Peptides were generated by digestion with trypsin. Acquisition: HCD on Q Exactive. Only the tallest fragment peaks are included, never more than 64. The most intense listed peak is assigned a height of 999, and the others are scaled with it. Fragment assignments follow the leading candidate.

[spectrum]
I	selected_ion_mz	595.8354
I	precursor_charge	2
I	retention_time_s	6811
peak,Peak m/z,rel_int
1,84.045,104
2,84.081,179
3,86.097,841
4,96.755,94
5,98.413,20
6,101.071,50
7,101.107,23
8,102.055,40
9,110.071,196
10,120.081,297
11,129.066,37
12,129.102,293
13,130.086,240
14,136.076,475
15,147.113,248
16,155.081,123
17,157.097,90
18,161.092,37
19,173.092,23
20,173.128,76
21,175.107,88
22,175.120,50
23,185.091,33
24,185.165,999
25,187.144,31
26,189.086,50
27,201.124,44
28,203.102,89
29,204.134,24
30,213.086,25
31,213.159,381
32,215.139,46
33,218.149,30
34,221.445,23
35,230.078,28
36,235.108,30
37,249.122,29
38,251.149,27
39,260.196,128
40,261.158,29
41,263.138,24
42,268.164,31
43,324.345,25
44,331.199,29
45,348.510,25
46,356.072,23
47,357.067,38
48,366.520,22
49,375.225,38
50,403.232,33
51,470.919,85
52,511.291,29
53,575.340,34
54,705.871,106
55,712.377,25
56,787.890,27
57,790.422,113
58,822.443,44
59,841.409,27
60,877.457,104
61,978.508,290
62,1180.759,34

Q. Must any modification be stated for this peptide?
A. No, none to report.

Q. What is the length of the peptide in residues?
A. The peptide has 11 residues.

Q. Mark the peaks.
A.
Q-NH3 immonium	84.045
K-NH3 immonium	84.081
L/I immonium	86.097
Q immonium	101.071
K immonium	101.107
y1-H2O	129.102
y1-NH3	130.086
y1	147.113
int TS-CO	161.092
int VT-CO	173.128
a2	185.165
int TS	189.086
int VT	201.124
b2	213.159
y2	260.196
y3	375.225
y5	575.340
y7	790.422
y8	877.457
y9	978.508

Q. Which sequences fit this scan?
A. LVTSSQSIDIK
Match probability: 0.99

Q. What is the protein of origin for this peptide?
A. Uncharacterized protein (TRIADDRAFT_54404, B3RRX9, Trichoplax adhaerens), residues 173 to 183.

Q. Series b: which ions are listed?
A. b2.

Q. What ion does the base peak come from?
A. You are looking at a2 at m/z 185.165, which corresponds to the first 2 residues (LV), charge 1+, minus CO.

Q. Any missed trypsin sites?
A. There are none.